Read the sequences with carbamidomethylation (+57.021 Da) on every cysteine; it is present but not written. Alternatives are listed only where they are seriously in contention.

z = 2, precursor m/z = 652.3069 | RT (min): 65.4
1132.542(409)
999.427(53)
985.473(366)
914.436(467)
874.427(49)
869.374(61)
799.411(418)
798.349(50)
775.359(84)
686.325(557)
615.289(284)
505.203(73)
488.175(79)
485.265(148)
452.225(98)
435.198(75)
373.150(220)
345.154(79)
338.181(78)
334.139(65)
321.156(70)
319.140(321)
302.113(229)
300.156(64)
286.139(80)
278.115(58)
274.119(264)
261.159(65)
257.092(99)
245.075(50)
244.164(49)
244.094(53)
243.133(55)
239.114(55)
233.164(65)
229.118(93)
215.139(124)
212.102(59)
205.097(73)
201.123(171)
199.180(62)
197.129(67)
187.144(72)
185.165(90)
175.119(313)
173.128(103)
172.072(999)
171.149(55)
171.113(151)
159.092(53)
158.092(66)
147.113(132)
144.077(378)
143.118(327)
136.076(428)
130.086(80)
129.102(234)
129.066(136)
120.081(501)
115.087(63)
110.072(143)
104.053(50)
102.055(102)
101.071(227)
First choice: [Carbamyl]-QFADIAYNYR
ID confidence: 99%
Alternative assignments: none found
PTMs: carbamylation on the N-terminus
Formula: C59H82N16O18
Intensity explained: 67%
Protein's organism: Homo sapiens
Measured neutral mass: 1302.599 Da
Order not fixed by the main ion series: none
Fragment ions: 101.071 [immonium Q] | 120.081 [immonium F] | 136.076 [immonium Y] | 144.077 [a1] | 158.092 [y1-NH3] | 172.072 [b1] | 175.119 [y1] | 201.123 [int. DI-CO] | 229.118 [int. DI] | 278.115 [int. YN] | 300.156 [int. ADI] | 302.113 [b2-NH3] | 319.140 [b2] | 321.156 [y2-NH3] | 334.139 [int. FAD] | 338.181 [y2] | 373.150 [b3-NH3] | 435.198 [y3-NH3] | 452.225 [y3] | 488.175 [b4-NH3] | 505.203 [b4] | 615.289 [y4] | 686.325 [y5] | 799.411 [y6] | 914.436 [y7] | 985.473 [y8] | 1132.542 [y9]

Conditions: The sample was taken from Homo sapiens. Experimental condition: material: liver tissue; method: LC-MS/MS, Q Exactive HF. The digesting enzyme was trypsin. MS2 fragmentation method: HCD.